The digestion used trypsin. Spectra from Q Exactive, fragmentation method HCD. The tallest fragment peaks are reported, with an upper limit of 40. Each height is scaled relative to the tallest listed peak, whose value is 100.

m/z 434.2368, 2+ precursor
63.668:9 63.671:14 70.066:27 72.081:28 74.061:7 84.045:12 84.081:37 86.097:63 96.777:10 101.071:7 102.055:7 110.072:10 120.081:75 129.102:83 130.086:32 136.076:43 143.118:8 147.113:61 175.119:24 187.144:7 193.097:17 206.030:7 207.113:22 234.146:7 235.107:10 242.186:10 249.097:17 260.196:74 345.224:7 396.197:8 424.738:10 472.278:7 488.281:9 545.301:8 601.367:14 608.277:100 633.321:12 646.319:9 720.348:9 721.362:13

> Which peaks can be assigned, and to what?
70.066	imm(P)
84.045	a1+
84.081	imm(K-NH3)
86.097	imm(L/I)
101.071	imm(Q)
129.102	y1-H2O+
130.086	y1-NH3+
147.113	y1+
242.186	y2-H2O+
260.196	y2+
396.197	b3+
472.278	y4+
608.277	b5+
721.362	b6+

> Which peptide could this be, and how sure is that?
(-17.03)-QQRPDLK (strong, 85%)

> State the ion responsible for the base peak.
What appears at m/z 608.277 is b5+, namely the first 5 residues (QQRPD), charge 1+.

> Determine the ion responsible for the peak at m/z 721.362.
The ion b6+ accounts for m/z 721.362: the first 6 residues (QQRPDL), charge 1+.